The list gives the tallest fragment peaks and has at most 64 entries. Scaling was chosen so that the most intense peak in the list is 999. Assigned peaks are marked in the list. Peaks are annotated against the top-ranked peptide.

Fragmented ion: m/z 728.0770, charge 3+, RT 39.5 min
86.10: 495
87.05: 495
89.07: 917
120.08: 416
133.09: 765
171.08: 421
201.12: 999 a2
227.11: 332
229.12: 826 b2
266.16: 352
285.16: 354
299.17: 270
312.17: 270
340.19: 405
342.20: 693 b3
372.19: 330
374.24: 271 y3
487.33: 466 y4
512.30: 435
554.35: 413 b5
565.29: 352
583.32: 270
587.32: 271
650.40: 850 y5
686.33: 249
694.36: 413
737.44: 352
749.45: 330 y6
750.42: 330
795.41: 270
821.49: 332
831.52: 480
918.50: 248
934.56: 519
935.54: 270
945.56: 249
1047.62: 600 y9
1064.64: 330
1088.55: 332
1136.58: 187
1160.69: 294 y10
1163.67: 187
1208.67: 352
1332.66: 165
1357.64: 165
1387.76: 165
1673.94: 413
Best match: DILLVAGNPEILNAVYLQVK
Estimated probability: 90%
Mods: none
Precursor mass error: -14.5 ppm
Bonds covered: 9 of 19
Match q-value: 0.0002
Precursor neutral mass: 2181.209 Da

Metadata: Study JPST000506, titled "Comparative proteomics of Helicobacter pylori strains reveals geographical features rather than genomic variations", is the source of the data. Experimental condition: organism: Helicobacter pylori. Protease: trypsin.